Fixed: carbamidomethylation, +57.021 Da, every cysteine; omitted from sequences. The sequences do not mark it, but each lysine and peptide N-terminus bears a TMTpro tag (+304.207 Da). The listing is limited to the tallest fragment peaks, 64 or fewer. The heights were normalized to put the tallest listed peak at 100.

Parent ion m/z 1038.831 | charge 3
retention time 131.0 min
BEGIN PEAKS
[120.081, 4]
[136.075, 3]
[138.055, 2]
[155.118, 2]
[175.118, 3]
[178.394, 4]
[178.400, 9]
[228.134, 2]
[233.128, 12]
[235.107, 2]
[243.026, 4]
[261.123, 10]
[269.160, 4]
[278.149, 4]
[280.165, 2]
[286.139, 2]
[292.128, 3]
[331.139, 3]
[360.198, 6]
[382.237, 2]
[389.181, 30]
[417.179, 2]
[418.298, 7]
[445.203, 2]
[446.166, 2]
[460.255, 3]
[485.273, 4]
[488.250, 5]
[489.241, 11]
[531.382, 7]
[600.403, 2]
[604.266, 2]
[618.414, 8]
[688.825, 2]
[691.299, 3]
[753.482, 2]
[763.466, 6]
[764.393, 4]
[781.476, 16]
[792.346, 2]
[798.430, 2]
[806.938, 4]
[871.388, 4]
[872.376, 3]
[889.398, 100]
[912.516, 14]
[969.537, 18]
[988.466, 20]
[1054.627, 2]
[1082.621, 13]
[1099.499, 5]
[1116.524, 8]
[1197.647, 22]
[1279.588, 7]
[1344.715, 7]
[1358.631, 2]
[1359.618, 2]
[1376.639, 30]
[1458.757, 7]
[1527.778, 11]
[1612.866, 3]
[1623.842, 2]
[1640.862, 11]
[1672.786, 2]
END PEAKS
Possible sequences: {"LLSYMGLDFNS(+79.97)LPYQVPTSDEGGAR": "confident, 99%"}
PTMs: phosphorylation on S11; Explained intensity: 88%; Bond coverage: 21 of 24; Protein: Calcium-binding and coiled-coil domain-containing protein 2 (CALCOCO2, Q13137); Species: Homo sapiens; Order not fixed by the main ion series: S11-L12, G22-A24
Ions assigned: 120.081 is imm F, 136.075 is imm Y, 175.118 is y1+, 228.134 is int. QV, 233.128 is int. PY-CO, 261.123 is int. PY, 286.139 is int. GLD, 292.128 is int. YQ, 360.198 is y4+, 389.181 is int. PYQ, 417.179 is int. MGLD, 418.298 is b1+, 445.203 is y9++, 488.250 is int. PYQV, 489.241 is y5+, 531.382 is b2+, 600.403 is b3-H2O+, 604.266 is y6+, 618.414 is b3+, 688.825 is y13++, 691.299 is y7+, 753.482 is a4+, 763.466 is b4-H2O+, 781.476 is b4+, 792.346 is y8+, 871.388 is y9-H2O+, 872.376 is y9-NH3+, 889.398 is y9+, 912.516 is b5+, 969.537 is b6+, 988.466 is y10+, 1054.627 is a7+, 1082.621 is b7+, 1099.499 is y11-NH3+, 1116.524 is y11+, 1197.647 is b8+, 1279.588 is y12+, 1344.715 is b9+, 1358.631 is y13-H2O+, 1359.618 is y13-NH3+, 1376.639 is y13+, 1458.757 is b10+, 1527.778 is b11-H3PO4+, 1640.862 is b12-H3PO4+, 1672.786 is y16-H3PO4+

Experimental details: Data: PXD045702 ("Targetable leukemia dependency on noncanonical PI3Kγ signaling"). Taxonomy: Homo sapiens. Urea lysis, reduction/alkylation, LysC/trypsin digestion, TMTpro-18plex labelling, Fe-NTA phosphopeptide enrichment (mini-phos), StageTip desalting; nanoLC on Accucore C18 column, Orbitrap Fusion Lumos with FAIMSpro, high-resolution MS2. Experimental condition: extract: phosphopeptide enrichment (Fe-NTA). The digesting enzyme was trypsin. These are HCD spectra acquired on Orbitrap Fusion Lumos.